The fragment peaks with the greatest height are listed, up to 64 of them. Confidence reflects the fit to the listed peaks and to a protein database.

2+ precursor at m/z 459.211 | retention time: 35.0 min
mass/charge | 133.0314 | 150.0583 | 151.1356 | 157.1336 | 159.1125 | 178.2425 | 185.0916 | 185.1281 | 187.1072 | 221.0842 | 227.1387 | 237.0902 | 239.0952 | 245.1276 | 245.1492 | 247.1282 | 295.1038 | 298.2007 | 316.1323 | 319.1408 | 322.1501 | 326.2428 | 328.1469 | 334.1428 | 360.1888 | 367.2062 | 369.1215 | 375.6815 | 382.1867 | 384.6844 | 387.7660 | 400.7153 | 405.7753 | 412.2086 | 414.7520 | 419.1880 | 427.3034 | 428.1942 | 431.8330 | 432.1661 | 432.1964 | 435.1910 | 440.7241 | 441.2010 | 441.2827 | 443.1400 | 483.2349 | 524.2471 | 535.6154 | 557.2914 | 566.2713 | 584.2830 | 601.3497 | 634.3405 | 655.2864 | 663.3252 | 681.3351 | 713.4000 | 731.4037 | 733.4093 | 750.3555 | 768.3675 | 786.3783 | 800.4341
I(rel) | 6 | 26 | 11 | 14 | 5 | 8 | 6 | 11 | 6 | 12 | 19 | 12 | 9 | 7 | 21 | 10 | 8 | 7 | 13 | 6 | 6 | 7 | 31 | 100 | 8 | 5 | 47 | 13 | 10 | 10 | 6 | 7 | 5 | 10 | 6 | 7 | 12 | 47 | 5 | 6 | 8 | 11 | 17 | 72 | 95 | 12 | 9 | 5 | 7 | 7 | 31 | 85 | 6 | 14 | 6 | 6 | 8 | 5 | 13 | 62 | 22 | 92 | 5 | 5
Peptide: FPHTTPSM
Chance of being right: 99%
Bonds covered: 6 of 7
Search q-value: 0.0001
Taxon: Homo sapiens
Neutral mass: 916.407 Da
Peak assignments: 150.06 = y1; 237.09 = y2; 334.14 = y3; 435.19 = y4; 245.13 = b2; 382.19 = b3; 483.23 = b4; 584.28 = b5; 681.34 = b6; 768.37 = b7; 384.68 = b7 2+; 316.13 = y3-H2O; 655.29 = y6-H2O; 328.15 = y6-H2O 2+; 566.27 = b5-H2O; 663.33 = b6-H2O; 750.36 = b7-H2O; 375.68 = b7-H2O 2+; 185.09 = int. PS

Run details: The sample was sourced from Homo sapiens. Sample conditions: material: CD34-enriched hematopoietic progenitor cells from mobilized blood; clinical group: benign (no hematological malignancy); extract: HLA class I peptides (W6/32 immunoaffinity); method: nano-LC-MS/MS, Orbitrap Fusion Lumos, CID, positive. These are peptides measured without any protease digest. How were the ions fragmented? By CID.